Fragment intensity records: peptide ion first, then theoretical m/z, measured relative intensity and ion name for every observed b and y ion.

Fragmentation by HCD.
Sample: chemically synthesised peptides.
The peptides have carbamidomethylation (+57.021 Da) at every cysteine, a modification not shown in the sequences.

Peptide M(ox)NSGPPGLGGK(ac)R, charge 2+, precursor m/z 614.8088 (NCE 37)
175.119 (int. 5200) y1
262.086 (int. 6401) b2
349.118 (int. 1700) b3
363.716 (int. 1600) y7++
412.243 (int. 6899) y8++
459.267 (int. 3899) y4
572.352 (int. 1700) y5
629.373 (int. 3101) y6
726.426 (int. 10000) y7
823.478 (int. 8398) y8
880.500 (int. 8599) y9
967.532 (int. 3401) y10
1081.575 (int. 900) y11

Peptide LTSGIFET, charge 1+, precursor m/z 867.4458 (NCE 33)
215.139 (int. 4299) b2
359.193 (int. 10000) b4
396.177 (int. 1200) y3
472.277 (int. 2900) b5
619.345 (int. 1200) b6

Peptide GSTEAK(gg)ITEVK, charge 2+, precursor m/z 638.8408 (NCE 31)
145.061 (int. 900) b2
147.113 (int. 6099) y1
246.181 (int. 5000) y2
375.151 (int. 700) b4
375.224 (int. 1899) y3
416.250 (int. 500) y6++
446.188 (int. 700) b5
451.769 (int. 1300) y7++
476.271 (int. 7002) y4
516.290 (int. 600) y8++
566.814 (int. 3799) y9++
589.356 (int. 7100) y5
610.330 (int. 2400) y10++
688.326 (int. 2400) b6
801.410 (int. 2400) b7
831.493 (int. 7202) y6
902.531 (int. 10000) y7
1031.573 (int. 5698) y8
1130.569 (int. 1600) b10
1132.621 (int. 1899) y9

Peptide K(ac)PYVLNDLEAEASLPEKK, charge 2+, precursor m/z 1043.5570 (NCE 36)
147.113 (int. 600) y1
268.166 (int. 3000) b2
275.208 (int. 2800) y2
431.229 (int. 10000) b3
501.303 (int. 8799) y4
530.297 (int. 3101) b4
614.387 (int. 1200) y5
643.381 (int. 500) b5
701.419 (int. 1100) y6
772.456 (int. 600) y7
872.451 (int. 400) b7
901.499 (int. 600) y8
972.536 (int. 1500) y9
1101.579 (int. 400) y10
1214.663 (int. 500) y11
1329.690 (int. 500) y12
1443.733 (int. 1500) y13
1556.817 (int. 600) y14

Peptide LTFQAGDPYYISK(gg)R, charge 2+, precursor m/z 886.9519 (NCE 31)
175.119 (int. 400) y1
215.139 (int. 800) b2
362.207 (int. 100) b3
417.257 (int. 200) y2
490.266 (int. 500) b4
504.289 (int. 1400) y3
520.780 (int. 500) y7++
561.303 (int. 400) b5
617.373 (int. 1000) y4
706.352 (int. 200) y11++
733.352 (int. 500) b7
779.886 (int. 300) y12++
780.436 (int. 1000) y5
830.404 (int. 100) b8
943.500 (int. 400) y6
1040.552 (int. 10000) y7
1155.579 (int. 1000) y8
1212.601 (int. 3501) y9
1283.638 (int. 3101) y10
1411.696 (int. 600) y11
1558.765 (int. 200) y12